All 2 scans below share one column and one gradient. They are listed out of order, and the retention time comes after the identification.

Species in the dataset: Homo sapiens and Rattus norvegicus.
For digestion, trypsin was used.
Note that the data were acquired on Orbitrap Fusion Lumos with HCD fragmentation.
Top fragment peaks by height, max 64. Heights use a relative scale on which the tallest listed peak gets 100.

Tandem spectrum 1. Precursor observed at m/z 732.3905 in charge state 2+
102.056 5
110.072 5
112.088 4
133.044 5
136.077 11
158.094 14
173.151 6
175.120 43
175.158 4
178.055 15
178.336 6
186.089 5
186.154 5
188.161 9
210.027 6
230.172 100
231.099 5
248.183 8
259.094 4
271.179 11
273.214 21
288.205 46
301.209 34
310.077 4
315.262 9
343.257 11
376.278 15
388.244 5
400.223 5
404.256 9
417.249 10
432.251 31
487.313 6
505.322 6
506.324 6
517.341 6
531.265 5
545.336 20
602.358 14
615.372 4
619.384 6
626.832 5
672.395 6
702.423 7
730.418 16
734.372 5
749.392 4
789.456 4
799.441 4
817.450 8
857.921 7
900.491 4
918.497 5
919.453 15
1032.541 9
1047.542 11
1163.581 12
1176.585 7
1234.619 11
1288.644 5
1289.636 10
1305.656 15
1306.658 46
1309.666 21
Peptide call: [TMT6plex]-AMLGQSTEELR, confident, 99%
Explained peaks: imm(E) (102.056) | imm(R-NH3) (112.088) | y1-NH3+ (158.094) | y1+ (175.120) | int(GQ) (186.089) | tag ion (230.172) | int(TE) (231.099) | int(EE) (259.094) | y2-NH3+ (271.179) | a1+ (273.214) | y2+ (288.205) | b1+ (301.209) | y3-NH3+ (400.223) | a2+ (404.256) | y3+ (417.249) | b2+ (432.251) | a3+ (517.341) | b3+ (545.336) | b4+ (602.358) | a5+ (702.423) | b5+ (730.418) | y6+ (734.372) | a6+ (789.456) | b6-H2O+ (799.441) | b6+ (817.450) | b7-H2O+ (900.491) | b7+ (918.497) | y8+ (919.453) | y9+ (1032.541) | b8+ (1047.542) | y10+ (1163.581) | b9+ (1176.585)
Retention time: 53.8 min

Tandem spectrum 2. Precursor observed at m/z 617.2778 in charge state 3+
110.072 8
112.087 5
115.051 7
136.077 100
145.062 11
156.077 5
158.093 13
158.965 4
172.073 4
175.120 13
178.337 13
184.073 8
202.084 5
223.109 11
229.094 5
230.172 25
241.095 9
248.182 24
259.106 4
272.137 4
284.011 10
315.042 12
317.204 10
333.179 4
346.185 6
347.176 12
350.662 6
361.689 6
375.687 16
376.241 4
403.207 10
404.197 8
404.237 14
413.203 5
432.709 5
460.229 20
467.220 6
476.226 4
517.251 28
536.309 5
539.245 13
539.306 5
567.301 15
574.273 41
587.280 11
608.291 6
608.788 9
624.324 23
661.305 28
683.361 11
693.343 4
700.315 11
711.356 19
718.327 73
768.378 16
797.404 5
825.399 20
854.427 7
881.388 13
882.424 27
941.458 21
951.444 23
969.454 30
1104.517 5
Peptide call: [TMT6plex]-SSYGSGGGSYGSGGGGGGGR, confident, 99%
Explained peaks: imm(R-NH3) (112.087) | int(GG) (115.051) | imm(Y) (136.077) | int(GS) (145.062) | y1-NH3+ (158.093) | int(GGG) (172.073) | y1+ (175.120) | int(GSG-H2O) (184.073) | int(GSG) (202.084) | int(GGGG) (229.094) | tag ion (230.172) | int(GSGG) (259.106) | y3-NH3+ (272.137) | b1+ (317.204) | y4+ (346.185) | y10-H2O++ (350.662) | a2+ (376.241) | y5+ (403.207) | b2+ (404.237) | y6+ (460.229) | y7+ (517.251) | a3+ (539.306) | b3+ (567.301) | y8+ (574.273) | b4+ (624.324) | y9+ (661.305) | a5+ (683.361) | b5-H2O+ (693.343) | y10-H2O+ (700.315) | b5+ (711.356) | y10+ (718.327) | b6+ (768.378) | a7+ (797.404) | b7+ (825.399) | a8+ (854.427) | y11+ (881.388) | b8+ (882.424) | a9+ (941.458) | b9-H2O+ (951.444) | b9+ (969.454)
Retention time: 24.0 min